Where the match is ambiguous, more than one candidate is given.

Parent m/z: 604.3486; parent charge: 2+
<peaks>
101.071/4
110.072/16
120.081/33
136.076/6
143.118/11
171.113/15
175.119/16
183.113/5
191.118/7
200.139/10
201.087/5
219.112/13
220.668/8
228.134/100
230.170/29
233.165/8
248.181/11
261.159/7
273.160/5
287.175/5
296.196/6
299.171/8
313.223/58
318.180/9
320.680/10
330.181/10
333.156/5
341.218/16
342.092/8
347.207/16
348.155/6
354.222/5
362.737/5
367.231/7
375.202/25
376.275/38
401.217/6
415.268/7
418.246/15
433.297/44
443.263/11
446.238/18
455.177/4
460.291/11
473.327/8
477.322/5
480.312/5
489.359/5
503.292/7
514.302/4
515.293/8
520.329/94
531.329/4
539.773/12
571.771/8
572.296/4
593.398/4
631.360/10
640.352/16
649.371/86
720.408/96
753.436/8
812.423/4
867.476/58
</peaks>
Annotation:
m/z 376.28: y1
m/z 433.30: y2
m/z 520.33: y3
m/z 649.37: y4
m/z 720.41: y5
m/z 867.48: y6
m/z 171.11: b2
m/z 228.13: b3
m/z 341.22: b4
m/z 631.36: y4-18
m/z 143.12: a2
m/z 200.14: a3
m/z 313.22: a4
m/z 191.12: internal FA-28
m/z 201.09: internal AE
m/z 219.11: internal FA
m/z 233.17: internal LF-28
m/z 261.16: internal LF
m/z 318.18: internal GLF
m/z 348.16: internal FAE
m/z 375.20: internal GGLF
m/z 120.08: imm F
m/z 230.17: cleaved tag
Possible identities: {"IGGLFAESGK(+229.16)": "confident"}
Modifications: a TMT 6/10/11-plex tag on K10
Formula: C52[13C]4H91N12[15N]O16
Monoisotopic mass: 1206.6811 Da
Error: +1.3 ppm
Backbone bonds with an ion: 8 of 9
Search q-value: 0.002
Residues whose order the peaks leave open: I1-G2

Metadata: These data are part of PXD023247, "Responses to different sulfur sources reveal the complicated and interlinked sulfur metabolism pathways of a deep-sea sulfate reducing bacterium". The sample was prepared from Oceanidesulfovibrio marinus. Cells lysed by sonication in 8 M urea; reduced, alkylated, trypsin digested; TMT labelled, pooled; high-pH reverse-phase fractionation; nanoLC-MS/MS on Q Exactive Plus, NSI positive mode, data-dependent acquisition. Experimental condition: run type: fraction series; strain: CS1; material: cells. Proteolytic enzyme: trypsin. The instrument was Q Exactive Plus, and the fragmentation method was HCD.